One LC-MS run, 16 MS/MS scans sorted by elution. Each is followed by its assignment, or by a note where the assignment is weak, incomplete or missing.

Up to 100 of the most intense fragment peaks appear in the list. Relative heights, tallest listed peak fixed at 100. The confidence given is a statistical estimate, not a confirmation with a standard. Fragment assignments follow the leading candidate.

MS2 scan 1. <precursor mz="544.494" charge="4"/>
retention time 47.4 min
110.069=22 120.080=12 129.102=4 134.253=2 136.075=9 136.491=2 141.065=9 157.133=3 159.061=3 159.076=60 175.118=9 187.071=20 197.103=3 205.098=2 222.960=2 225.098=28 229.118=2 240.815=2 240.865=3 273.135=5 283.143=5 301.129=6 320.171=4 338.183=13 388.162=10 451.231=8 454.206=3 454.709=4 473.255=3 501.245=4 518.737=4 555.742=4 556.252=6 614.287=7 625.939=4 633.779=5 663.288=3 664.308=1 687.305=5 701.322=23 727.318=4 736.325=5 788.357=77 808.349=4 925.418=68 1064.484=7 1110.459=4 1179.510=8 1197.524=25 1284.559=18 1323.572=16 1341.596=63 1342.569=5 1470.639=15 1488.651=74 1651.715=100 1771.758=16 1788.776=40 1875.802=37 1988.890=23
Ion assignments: {"175.118": "y1", "451.231": "y3", "614.287": "y4", "701.322": "y5", "788.357": "y6", "925.418": "y7", "555.742": "y9²⁺", "1197.524": "y10", "1284.559": "y11", "1341.596": "y12", "1488.651": "y13", "1651.715": "y14", "1788.776": "y15", "1875.802": "y16", "625.939": "y16³⁺", "1988.890": "y17", "187.071": "b2", "687.305": "b6", "454.206": "y7-H2O²⁺", "518.737": "y8-NH3²⁺", "1179.510": "y10-H2O", "633.779": "y11-H2O²⁺", "1323.572": "y12-H2O", "1470.639": "y13-H2O", "736.325": "y13-NH3²⁺", "1771.758": "y15-NH3", "159.076": "a2", "197.103": "internal SH-CO", "205.098": "internal FG", "225.098": "internal SH", "273.135": "internal HY-CO", "301.129": "internal HY", "320.171": "internal LSH-H2O", "338.183": "internal LSH", "388.162": "internal SHY", "501.245": "internal LSHY", "110.069": "imm H", "120.080": "imm F", "136.075": "imm Y"}
Top hit: DALSHYFGSSGQHSSYFER [very high, 99%]
Bond coverage: 15 of 18
Measured neutral mass: 2173.947 Da

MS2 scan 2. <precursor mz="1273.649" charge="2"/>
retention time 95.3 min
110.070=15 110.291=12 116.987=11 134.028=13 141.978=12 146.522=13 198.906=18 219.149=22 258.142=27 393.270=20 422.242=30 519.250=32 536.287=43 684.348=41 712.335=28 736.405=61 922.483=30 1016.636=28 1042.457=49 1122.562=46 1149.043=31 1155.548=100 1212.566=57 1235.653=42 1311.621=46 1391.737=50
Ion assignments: {"422.242": "y3", "536.287": "y4", "736.405": "y6", "922.483": "y8", "1122.562": "y10", "1235.653": "y11", "1391.737": "y13", "712.335": "b6", "1042.457": "b9", "1155.548": "b10", "1212.566": "b11", "1311.621": "b12", "258.142": "y2-NH3", "519.250": "y4-NH3", "219.149": "a2", "110.070": "imm H"}
Top hit: FVEAQHSENLGVIAESVSLNFQK [high, 90%]
Bond coverage: 10 of 22
Measured neutral mass: 2545.283 Da

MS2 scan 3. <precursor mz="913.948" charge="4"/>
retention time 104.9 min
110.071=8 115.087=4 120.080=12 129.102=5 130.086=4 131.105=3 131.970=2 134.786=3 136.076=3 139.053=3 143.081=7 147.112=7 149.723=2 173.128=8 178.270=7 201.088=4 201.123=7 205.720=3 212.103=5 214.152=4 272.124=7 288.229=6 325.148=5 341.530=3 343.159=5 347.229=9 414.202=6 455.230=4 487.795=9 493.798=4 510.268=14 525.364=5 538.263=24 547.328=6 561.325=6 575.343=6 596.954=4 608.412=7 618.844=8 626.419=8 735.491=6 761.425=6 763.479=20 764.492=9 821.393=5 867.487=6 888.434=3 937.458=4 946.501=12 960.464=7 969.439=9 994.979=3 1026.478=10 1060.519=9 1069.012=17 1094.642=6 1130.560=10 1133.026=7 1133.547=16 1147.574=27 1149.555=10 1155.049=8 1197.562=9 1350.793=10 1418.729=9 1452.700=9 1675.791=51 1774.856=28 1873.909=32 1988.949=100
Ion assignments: {"147.112": "y1", "347.229": "y3", "575.343": "y5", "761.425": "y6", "946.501": "y8", "1147.574": "y10", "1452.700": "y25²⁺", "201.123": "b2", "538.263": "b5", "1675.791": "b15", "1774.856": "b16", "1873.909": "b17", "937.458": "b17²⁺", "1988.949": "b18", "994.979": "b18²⁺", "1133.026": "b20²⁺", "129.102": "y1-H2O", "130.086": "y1-NH3", "1130.560": "b11-H2O", "173.128": "a2", "510.268": "a5", "201.088": "internal EA", "212.103": "internal PN", "110.071": "imm H", "120.080": "imm F"}
Top hit: SIEAHPNATVQFNHEVVDFEQLSNGQWEVTVK [high, 90%]
Bond coverage: 14 of 31
Measured neutral mass: 3651.763 Da

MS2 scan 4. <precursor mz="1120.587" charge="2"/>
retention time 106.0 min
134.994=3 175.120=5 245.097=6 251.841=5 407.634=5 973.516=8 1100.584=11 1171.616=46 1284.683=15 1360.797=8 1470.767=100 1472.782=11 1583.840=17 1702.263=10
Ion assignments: {"175.120": "y1", "1100.584": "y9", "1171.616": "y10", "1284.683": "y11", "1470.767": "y13", "1583.840": "y14"}
Top hit: VDLNNTIGEIAQNNNLTQLR [high, 90%]
Bond coverage: 6 of 19
Measured neutral mass: 2239.159 Da

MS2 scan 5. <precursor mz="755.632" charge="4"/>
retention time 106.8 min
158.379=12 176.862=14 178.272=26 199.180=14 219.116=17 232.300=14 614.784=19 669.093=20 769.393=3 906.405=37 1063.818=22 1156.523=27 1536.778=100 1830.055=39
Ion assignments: {"906.405": "y8", "1536.778": "y14", "1156.523": "b10", "219.116": "a2"}
Top hit: M(ox)VEGLMHDLNITIPVAIHLDHGSSFEK [low, 40%]; alternatively MVEGLM(ox)HDLNITIPVAIHLDHGSSFEK [very low, 15%]
Same sequence; the site is what is uncertain.
Measured neutral mass: 3018.499 Da

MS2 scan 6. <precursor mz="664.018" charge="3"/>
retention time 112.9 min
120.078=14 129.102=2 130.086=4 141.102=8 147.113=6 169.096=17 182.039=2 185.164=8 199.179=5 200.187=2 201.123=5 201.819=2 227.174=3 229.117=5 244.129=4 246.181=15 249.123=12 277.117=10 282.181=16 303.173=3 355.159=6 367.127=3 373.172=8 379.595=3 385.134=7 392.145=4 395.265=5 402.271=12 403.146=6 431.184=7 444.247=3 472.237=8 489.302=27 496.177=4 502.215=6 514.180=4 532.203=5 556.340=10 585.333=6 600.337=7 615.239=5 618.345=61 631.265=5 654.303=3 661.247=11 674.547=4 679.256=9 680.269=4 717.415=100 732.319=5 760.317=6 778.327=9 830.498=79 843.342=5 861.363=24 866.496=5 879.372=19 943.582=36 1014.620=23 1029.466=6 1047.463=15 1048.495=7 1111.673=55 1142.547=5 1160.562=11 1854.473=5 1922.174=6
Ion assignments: {"147.113": "y1", "246.181": "y2", "402.271": "y4", "489.302": "y5", "618.345": "y6", "717.415": "y7", "830.498": "y8", "943.582": "y9", "1014.620": "y10", "1111.673": "y11", "556.340": "y11²⁺", "277.117": "b2", "392.145": "b3", "679.256": "b6", "778.327": "b7", "879.372": "b8", "1047.463": "b10", "129.102": "y1-H2O", "130.086": "y1-NH3", "600.337": "y6-H2O", "532.203": "b5-H2O", "661.247": "b6-H2O", "760.317": "b7-H2O", "861.363": "b8-H2O", "249.123": "a2", "141.102": "internal PA-CO", "169.096": "internal PA", "199.179": "internal LL-CO", "201.123": "internal VT", "227.174": "internal LL", "229.117": "internal EV", "244.129": "internal SGV", "282.181": "internal PAL", "373.172": "internal VESG", "395.265": "internal PALL", "403.146": "internal EDGT"}
Top hit: FEDGTEVTPALLVESGVVK [very high, 99%]
Bond coverage: 14 of 18
Measured neutral mass: 1989.032 Da

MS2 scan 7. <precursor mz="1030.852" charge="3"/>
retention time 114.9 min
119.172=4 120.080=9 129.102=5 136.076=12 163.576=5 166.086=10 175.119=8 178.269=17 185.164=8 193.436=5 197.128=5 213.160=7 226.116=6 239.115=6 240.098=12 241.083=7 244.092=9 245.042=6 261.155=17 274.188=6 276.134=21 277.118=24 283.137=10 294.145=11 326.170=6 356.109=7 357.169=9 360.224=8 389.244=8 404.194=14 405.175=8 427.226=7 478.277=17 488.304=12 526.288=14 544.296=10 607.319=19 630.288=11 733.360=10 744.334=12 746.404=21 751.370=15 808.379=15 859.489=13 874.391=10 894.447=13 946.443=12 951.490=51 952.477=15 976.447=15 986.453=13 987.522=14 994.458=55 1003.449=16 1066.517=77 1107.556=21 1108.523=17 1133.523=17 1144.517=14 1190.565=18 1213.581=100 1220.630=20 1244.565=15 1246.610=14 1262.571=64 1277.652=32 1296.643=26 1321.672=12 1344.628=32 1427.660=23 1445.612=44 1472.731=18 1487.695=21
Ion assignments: {"261.155": "y3", "360.224": "y4", "746.404": "y8", "859.489": "y9", "1321.672": "y13", "751.370": "b7", "994.458": "b10", "1107.556": "b11", "1220.630": "b12", "1277.652": "b13", "1472.731": "b29²⁺", "129.102": "y1-H2O", "733.360": "b7-H2O", "976.447": "b10-H2O", "244.092": "internal AGD", "136.076": "imm Y"}
Top hit: ETVNHAVAGDIIGLYDTGNYQIGDTLVGGK [high, 90%]
Bond coverage: 11 of 29
Measured neutral mass: 3089.534 Da

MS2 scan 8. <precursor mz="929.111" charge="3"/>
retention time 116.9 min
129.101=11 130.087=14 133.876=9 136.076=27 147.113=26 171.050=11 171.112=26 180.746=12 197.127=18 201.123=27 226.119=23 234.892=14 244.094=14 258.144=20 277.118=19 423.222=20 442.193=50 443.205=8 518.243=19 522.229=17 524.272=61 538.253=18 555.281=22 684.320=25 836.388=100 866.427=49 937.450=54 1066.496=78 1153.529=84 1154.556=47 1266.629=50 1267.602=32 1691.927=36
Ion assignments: {"147.113": "y1", "423.222": "y3", "524.272": "y4", "866.427": "y7", "937.450": "y8", "1066.496": "y9", "1153.529": "y10", "1266.629": "y11", "171.112": "b2", "836.388": "b7", "129.101": "y1-H2O", "130.087": "y1-NH3", "258.144": "y2-H2O", "201.123": "internal LS", "226.119": "internal PQ", "244.094": "internal DQ", "277.118": "internal EF", "442.193": "internal PQTD", "684.320": "internal PQTDIE"}
Top hit: VAEFEM(ox)LPQTDIELSEADQVTFEK [high, 90%]
Bond coverage: 10 of 23
Measured neutral mass: 2784.311 Da

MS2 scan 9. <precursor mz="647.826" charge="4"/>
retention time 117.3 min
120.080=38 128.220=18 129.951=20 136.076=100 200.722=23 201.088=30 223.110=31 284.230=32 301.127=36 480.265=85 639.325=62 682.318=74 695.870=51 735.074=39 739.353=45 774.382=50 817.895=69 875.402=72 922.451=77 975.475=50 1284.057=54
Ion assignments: {"480.265": "y4", "975.475": "y9", "682.318": "y12²⁺", "817.895": "y15²⁺", "875.402": "y16²⁺", "201.088": "b2"}
Top hit: EALLEGLLDGTIDC(cam)IATDHAPHAR [high, 90%]
Bond coverage: 6 of 23
Measured neutral mass: 2587.275 Da

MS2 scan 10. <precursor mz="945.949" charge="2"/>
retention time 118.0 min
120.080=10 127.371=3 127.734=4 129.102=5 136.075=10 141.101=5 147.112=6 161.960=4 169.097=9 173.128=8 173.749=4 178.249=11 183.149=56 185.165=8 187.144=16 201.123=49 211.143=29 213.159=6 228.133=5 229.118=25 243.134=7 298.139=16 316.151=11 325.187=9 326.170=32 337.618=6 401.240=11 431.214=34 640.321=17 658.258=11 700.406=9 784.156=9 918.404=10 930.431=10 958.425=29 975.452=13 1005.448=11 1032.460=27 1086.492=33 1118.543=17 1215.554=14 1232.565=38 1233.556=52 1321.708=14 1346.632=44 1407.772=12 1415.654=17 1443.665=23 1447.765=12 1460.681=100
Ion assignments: {"431.214": "y4", "229.118": "b2", "316.151": "b3", "958.425": "b8", "1086.492": "b9", "1233.556": "b10", "1346.632": "b11", "1460.681": "b12", "298.139": "b3-H2O", "1215.554": "b10-H2O", "1443.665": "b12-NH3", "201.123": "a2", "930.431": "a8", "183.149": "internal PI-CO", "211.143": "internal PI", "228.133": "internal LN", "325.187": "internal LNP", "326.170": "internal PID", "120.080": "imm F", "136.075": "imm Y"}
Top hit: DISIDNYHQFLNPIDS [high, 90%]
Bond coverage: 7 of 15
Measured neutral mass: 1889.883 Da

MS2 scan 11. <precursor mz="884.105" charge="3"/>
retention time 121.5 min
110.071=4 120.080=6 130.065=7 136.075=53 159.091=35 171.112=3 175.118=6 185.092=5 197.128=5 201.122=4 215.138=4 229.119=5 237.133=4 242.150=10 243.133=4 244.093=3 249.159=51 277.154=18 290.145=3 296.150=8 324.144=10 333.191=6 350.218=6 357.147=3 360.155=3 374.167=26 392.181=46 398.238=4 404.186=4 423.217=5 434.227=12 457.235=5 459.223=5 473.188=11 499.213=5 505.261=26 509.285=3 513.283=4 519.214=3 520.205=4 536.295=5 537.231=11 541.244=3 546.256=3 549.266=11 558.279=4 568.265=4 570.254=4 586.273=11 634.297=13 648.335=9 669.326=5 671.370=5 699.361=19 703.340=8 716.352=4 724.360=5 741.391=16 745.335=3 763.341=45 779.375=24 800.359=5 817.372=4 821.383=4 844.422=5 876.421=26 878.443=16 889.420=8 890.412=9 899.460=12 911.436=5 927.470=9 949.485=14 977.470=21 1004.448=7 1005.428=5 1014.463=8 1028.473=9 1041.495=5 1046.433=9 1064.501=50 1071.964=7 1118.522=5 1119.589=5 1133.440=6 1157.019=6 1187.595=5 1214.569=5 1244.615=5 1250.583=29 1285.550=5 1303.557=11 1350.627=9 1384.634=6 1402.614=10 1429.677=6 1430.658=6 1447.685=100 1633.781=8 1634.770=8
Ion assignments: {"333.191": "y2", "549.266": "y4", "648.335": "y5", "779.375": "y6", "878.443": "y7", "949.485": "y8", "1350.627": "y12", "1447.685": "y13", "1633.781": "y14", "1187.595": "y20²⁺", "277.154": "b2", "392.181": "b3", "505.261": "b4", "1429.677": "y13-H2O", "1430.658": "y13-NH3", "1064.501": "y18-H2O²⁺", "374.167": "b3-H2O", "927.470": "b16-H2O²⁺", "249.159": "a2", "171.112": "internal AV", "201.122": "internal LD-CO", "229.119": "internal LD", "237.133": "internal VH", "244.093": "internal NE", "296.150": "internal HW-CO", "324.144": "internal HW", "350.218": "internal LVH", "423.217": "internal VHW", "499.213": "internal PGTNE", "513.283": "internal YLVH", "536.295": "internal LVHW", "570.254": "internal PGTNEA", "110.071": "imm H", "136.075": "imm Y", "159.091": "imm W"}
Top hit: YLDLYLVHWPGTNEAVMVDTWK [very high, 99%]
Bond coverage: 12 of 21
Measured neutral mass: 2649.293 Da

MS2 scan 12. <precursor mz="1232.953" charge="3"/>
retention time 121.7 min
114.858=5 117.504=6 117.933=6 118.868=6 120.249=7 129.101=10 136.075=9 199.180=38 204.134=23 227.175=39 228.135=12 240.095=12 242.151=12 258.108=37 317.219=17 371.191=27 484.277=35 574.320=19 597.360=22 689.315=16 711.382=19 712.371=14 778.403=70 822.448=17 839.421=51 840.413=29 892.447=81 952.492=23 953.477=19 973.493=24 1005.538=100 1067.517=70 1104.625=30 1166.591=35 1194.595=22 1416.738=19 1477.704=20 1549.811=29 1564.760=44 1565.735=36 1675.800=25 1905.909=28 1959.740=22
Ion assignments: {"204.134": "y2", "317.219": "y3", "574.320": "y5", "778.403": "y7", "892.447": "y8", "1005.538": "y9", "1104.625": "y10", "1477.704": "y13", "1564.760": "y14", "227.175": "b2", "484.277": "b4", "597.360": "b5", "1549.811": "b13", "839.421": "b14²⁺", "953.477": "b16²⁺", "129.101": "y1-H2O", "1675.800": "y15-NH3", "822.448": "b7-NH3", "199.180": "a2", "228.135": "internal LN", "240.095": "internal EQ-H2O", "242.151": "internal QL", "258.108": "internal EQ", "371.191": "internal LEQ", "136.075": "imm Y"}
Top hit: LLEQLNQPEAHLYQIDVQSDEEVINGFEQIGK [high, 90%]
Bond coverage: 15 of 31
Measured neutral mass: 3695.837 Da

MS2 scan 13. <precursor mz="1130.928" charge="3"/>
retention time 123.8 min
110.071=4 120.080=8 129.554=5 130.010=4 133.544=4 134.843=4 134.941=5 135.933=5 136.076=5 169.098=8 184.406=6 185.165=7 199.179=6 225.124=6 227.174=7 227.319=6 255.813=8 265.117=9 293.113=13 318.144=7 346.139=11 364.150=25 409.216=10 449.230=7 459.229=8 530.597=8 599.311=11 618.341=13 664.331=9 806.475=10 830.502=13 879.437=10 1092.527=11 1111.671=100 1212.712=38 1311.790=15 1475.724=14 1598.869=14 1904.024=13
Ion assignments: {"618.341": "y6", "830.502": "y8", "1111.671": "y11", "1212.712": "y12", "1311.790": "y13", "1598.869": "y16", "293.113": "b2", "364.150": "b3", "346.139": "b3-H2O", "459.229": "b4-H2O", "265.117": "a2", "169.098": "internal PA", "199.179": "internal LL-CO", "227.174": "internal LL", "120.080": "imm F", "136.076": "imm Y"}
Top hit: EYAIVNLDQLNKFEDGTEVTPALLVESGVVK [high, 90%]
Bond coverage: 8 of 30
Measured neutral mass: 3389.762 Da

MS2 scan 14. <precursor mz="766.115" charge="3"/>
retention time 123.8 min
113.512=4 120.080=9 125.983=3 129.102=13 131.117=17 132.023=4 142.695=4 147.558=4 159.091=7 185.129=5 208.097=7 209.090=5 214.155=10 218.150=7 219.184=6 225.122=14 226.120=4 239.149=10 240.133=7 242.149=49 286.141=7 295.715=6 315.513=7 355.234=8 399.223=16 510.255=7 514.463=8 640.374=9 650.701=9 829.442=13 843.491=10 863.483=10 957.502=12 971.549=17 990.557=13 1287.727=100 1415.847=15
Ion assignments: {"218.150": "y2", "843.491": "y8", "990.557": "y9", "1287.727": "y12", "971.549": "y18²⁺", "242.149": "b2", "355.234": "b3", "640.374": "b6", "129.102": "y1-H2O", "225.122": "b2-NH3", "510.255": "b5-NH3", "214.155": "a2", "185.129": "internal LA", "286.141": "internal IGD", "399.223": "internal IGDL", "120.080": "imm F"}
Top hit: LQIGDLLQKPTVFELAQAIAK [high, 90%]
Bond coverage: 7 of 20
Measured neutral mass: 2295.323 Da

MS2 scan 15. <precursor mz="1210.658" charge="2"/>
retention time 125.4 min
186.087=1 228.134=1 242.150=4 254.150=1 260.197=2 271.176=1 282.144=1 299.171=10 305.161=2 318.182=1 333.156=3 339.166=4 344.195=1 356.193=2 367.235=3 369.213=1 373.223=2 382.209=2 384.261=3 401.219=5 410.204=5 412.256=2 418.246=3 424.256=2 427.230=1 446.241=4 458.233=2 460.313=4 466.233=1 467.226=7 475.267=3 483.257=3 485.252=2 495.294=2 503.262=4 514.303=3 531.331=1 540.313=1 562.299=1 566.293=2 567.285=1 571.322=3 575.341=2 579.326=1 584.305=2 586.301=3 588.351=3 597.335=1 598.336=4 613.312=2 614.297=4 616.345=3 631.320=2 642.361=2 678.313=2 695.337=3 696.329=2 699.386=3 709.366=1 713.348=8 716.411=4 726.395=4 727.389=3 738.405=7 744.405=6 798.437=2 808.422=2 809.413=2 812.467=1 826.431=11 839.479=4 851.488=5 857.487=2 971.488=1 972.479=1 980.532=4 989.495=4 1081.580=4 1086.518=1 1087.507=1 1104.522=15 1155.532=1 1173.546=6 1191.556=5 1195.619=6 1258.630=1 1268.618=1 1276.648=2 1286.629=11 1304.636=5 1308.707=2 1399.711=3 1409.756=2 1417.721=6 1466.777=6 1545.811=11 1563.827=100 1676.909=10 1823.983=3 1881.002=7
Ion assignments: {"260.197": "y2", "460.313": "y4", "575.341": "y5", "738.405": "y6", "851.488": "y7", "980.532": "y8", "1081.580": "y9", "1195.619": "y10", "1308.707": "y11", "1409.756": "y12", "1466.777": "y13", "1563.827": "y14", "1676.909": "y15", "1823.983": "y16", "1881.002": "y17", "242.150": "b2", "299.171": "b3", "412.256": "b4", "540.313": "b6", "597.335": "b7", "744.405": "b8", "857.487": "b9", "1545.811": "y14-H2O", "282.144": "b3-NH3", "579.326": "b7-H2O", "726.395": "b8-H2O", "839.479": "b9-H2O", "271.176": "a3", "384.261": "a4", "716.411": "a8", "186.087": "internal QG", "228.134": "internal LN", "318.182": "internal GFI", "333.156": "internal GAGF", "356.193": "internal QGLG", "369.213": "internal IPGT", "483.257": "internal PGTLN", "584.305": "internal PGTLNT"}
Top hit: LQGLGAGFIPGTLNTEIYDSIIK [very high, 99%]
Bond coverage: 18 of 22
Measured neutral mass: 2419.301 Da

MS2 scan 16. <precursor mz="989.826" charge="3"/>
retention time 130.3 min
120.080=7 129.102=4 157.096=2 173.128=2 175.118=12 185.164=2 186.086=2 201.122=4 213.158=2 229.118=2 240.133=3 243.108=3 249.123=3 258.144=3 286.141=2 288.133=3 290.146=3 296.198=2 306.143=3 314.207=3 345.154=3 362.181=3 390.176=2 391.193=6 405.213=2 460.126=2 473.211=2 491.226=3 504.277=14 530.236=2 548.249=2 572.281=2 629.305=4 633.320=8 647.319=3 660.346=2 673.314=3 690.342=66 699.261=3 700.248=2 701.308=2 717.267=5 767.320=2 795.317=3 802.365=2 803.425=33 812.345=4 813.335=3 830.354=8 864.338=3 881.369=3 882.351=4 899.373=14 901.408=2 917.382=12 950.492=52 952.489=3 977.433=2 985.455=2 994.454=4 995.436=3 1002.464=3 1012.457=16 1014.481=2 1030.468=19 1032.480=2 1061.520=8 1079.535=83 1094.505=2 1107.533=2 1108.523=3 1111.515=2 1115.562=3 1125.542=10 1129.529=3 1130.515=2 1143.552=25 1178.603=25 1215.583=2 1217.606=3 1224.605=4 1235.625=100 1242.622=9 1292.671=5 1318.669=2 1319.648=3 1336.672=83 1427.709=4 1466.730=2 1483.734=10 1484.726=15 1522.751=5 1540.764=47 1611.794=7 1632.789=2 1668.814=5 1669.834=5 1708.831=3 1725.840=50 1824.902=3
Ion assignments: {"175.118": "y1", "290.146": "y2", "391.193": "y3", "504.277": "y4", "633.320": "y5", "690.342": "y6", "803.425": "y7", "950.492": "y8", "1079.535": "y9", "1178.603": "y10", "1235.625": "y11", "1336.672": "y12", "1483.734": "y13", "1540.764": "y14", "1611.794": "y15", "1668.814": "y16", "1725.840": "y17", "1824.902": "y18", "258.144": "b2", "717.267": "b6", "830.354": "b7", "917.382": "b8", "1030.468": "b9", "1143.552": "b10", "572.281": "b10²⁺", "1242.622": "b11", "1427.709": "b14", "1484.726": "b15", "673.314": "y6-NH3", "1061.520": "y9-H2O", "1217.606": "y11-H2O", "1318.669": "y12-H2O", "1319.648": "y12-NH3", "1522.751": "y14-H2O", "240.133": "b2-H2O", "699.261": "b6-H2O", "812.345": "b7-H2O", "899.373": "b8-H2O", "1012.457": "b9-H2O", "1125.542": "b10-H2O", "1224.605": "b11-H2O", "1115.562": "a10", "129.102": "internal VG-CO", "157.096": "internal VG", "173.128": "internal LS-CO", "185.164": "internal LV-CO", "186.086": "internal GGA", "201.122": "internal LS", "213.158": "internal LV", "229.118": "internal DL", "243.108": "internal GGAG", "249.123": "internal FT", "286.141": "internal GVE", "288.133": "internal GFT-H2O", "296.198": "internal LSI-H2O", "306.143": "internal GFT", "314.207": "internal LSI", "405.213": "internal FTGV", "120.080": "imm F"}
Top hit: EKDDNDLSILVGGAGFTGVEFLGELTDR [very high, 99%]
Bond coverage: 23 of 27
Measured neutral mass: 2966.456 Da

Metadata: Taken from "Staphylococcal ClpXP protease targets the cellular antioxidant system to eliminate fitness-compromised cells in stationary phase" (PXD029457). The sample originates from Staphylococcus aureus. Cleaved with trypsin. Run on Orbitrap Fusion Lumos.